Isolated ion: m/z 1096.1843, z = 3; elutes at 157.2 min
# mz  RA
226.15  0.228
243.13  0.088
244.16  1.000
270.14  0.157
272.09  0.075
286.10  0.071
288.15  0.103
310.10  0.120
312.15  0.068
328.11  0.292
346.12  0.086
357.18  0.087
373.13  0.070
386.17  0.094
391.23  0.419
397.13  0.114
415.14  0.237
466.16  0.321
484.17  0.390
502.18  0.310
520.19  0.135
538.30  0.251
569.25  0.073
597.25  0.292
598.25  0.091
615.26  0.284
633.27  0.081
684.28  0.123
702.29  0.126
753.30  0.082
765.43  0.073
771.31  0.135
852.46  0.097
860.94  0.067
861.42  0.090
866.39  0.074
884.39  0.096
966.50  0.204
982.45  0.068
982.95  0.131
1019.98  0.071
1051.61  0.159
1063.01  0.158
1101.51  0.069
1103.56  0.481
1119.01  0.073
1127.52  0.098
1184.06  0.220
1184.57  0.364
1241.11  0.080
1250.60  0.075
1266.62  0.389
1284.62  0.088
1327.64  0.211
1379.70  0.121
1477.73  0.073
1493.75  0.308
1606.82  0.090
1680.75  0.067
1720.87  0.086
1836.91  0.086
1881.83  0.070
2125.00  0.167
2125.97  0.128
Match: ETDSSISSILESSDDNINLYHNSNIFFPK
Confidence: very strong
Modifications: none; Theoretical neutral mass: 3285.5313 Da; Precursor error: -0.1 ppm; Bond coverage: 18 of 28; Source protein: Arrestin-related trafficking adapter 3 (ALY2, P47029); Location: 549-577; Observed mass: 3285.531 Da
Marked peaks:
* 244.16 = y2
* 1103.56 = y9
* 391.23 = y3
* 1266.62 = y10
* 1184.57 = y20++ isotope
* 502.18 = b5-H2O
* 1493.75 = y12
* 328.11 = b3-H2O
* 615.26 = b6-H2O
* 538.30 = y4
* 415.14 = b4-H2O
* 226.15 = y2-H2O
* 1184.06 = y20++
* 1327.64 = y23++
* 966.50 = y8
* 2125.00 = y18
* 1063.01 = y18++
* 270.14 = int SSI-H2O
* 520.19 = b5
* 702.29 = b7-H2O
* 1379.70 = y11
* 288.15 = int SSI
* 1127.52 = y19++
* 852.46 = y7
* 1606.82 = y13
* 243.13 = int LE
* 346.12 = b3
* 1720.87 = y14
* 633.27 = b6
* 765.43 = y6
* 1119.01 = y19-NH3++
* 860.94 = y14++

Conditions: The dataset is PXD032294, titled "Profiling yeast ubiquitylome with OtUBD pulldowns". Sample from Saccharomyces cerevisiae. Sample details: material: whole cell lysate, affinity pulldown eluate; medium: YPD; time: mid-exponential phase. The digestion used trypsin. Acquisition instrument: Q Exactive.